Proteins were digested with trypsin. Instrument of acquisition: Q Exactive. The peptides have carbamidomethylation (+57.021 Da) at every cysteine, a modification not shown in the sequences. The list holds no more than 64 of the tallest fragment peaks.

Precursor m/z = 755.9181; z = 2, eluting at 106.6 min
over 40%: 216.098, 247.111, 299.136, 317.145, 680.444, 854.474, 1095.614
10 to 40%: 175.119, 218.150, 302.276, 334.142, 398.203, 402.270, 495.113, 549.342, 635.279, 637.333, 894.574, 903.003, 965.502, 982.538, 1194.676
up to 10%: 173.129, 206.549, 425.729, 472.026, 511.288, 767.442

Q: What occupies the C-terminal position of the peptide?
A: Lysine, symbol K.

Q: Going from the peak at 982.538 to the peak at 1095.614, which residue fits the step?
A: Difference 113.076, in line with leucine or isoleucine (L/I) (residue mass 113.084).

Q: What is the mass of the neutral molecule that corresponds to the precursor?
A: Neutral mass: 1509.822 Da; formula: (m/z − 1.00728) × 2.

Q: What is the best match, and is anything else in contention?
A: TNTVLQSAFFALAK
Estimated probability: 0.99

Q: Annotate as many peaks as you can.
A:
216.098  b2
218.150  y2
299.136  b3-H2O
317.145  b3
398.203  b4-H2O
402.270  y4
511.288  b5-H2O
549.342  y5
767.442  y7
854.474  y8
965.502  y9-NH3
982.538  y9
1095.614  y10
1194.676  y11